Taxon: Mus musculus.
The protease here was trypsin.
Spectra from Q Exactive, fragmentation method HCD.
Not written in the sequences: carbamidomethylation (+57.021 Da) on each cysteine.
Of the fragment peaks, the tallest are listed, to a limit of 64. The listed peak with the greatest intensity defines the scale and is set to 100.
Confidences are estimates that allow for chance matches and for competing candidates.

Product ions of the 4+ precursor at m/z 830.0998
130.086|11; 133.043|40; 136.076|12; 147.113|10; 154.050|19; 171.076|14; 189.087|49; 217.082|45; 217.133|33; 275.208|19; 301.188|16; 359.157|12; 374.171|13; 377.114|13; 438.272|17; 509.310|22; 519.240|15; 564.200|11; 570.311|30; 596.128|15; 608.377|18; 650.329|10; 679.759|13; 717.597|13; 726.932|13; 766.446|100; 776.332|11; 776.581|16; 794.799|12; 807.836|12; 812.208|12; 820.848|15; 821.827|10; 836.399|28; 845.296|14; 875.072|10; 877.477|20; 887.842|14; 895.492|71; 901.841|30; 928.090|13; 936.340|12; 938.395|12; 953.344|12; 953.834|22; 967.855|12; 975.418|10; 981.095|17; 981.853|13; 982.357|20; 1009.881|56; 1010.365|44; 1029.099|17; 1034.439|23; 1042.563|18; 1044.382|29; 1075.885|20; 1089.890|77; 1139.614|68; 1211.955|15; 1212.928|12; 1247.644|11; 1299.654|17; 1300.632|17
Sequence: SECCCDGGRGWGPHCEICPFEGTVAYKK
Conf.: 99%
Competing matches: none close
Modifications: only the fixed ones
Elemental formula: C138H205N41O45S5
Monoisotopic mass: 3316.3617 Da
Precursor error: +2.5 ppm
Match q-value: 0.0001
Protein match: Fibrillin-1 (Fbn1, Q61554)
Neutral mass: 3316.370 Da
Identified fragments: y1 +K 147.113; y2 +K 275.208; y3 +Y 438.272; y4 +A 509.310; y5 +V 608.377; y7 +GT 766.446; y8 +E 895.492; y9 +F 1042.563; y10 +P 1139.614; y10++ 570.311; y11 +C 1299.654; y11++ 650.329; y25+++ 981.095; y26+++ +C 1034.439; b2 +SE 217.082; b3 +C 377.114; b6 +CCD 812.208; b16++ 953.344; b17++ +I 1009.881; b18++ +C 1089.890; b18+++ 726.932; b20++ +PF 1211.955; y1-NH3 130.086; y8-H2O 877.477; a2 189.087; internal PFE 374.171; internal CCCD 596.128; C(cam) immonium 133.043; Y immonium 136.076